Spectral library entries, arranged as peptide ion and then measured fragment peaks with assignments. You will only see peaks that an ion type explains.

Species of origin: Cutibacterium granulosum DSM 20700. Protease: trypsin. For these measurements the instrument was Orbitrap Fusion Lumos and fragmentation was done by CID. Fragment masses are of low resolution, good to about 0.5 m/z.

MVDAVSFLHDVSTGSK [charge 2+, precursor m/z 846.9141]
346.2 / 145 = b3
417.1 / 232 = b4
479.3 / 171 = y5
578.3 / 258 = y6
589.5 / 123 = y11^2+
674.4 / 209 = y13^2+
693.4 / 272 = y7
732.0 / 348 = y14^2+
830.4 / 646 = y8
831.4 / 201 = y8 isotope
837.8 / 250 = prec-H2O^2+
943.6 / 405 = y9
944.6 / 178 = y9 isotope
1000.6 / 178 = b9
1090.6 / 316 = y10
1091.6 / 124 = y10 isotope
1115.7 / 182 = b10
1177.7 / 1000 = y11
1178.6 / 380 = y11 isotope
1214.7 / 176 = b11
1276.8 / 196 = y12
Estimated probability: 0.99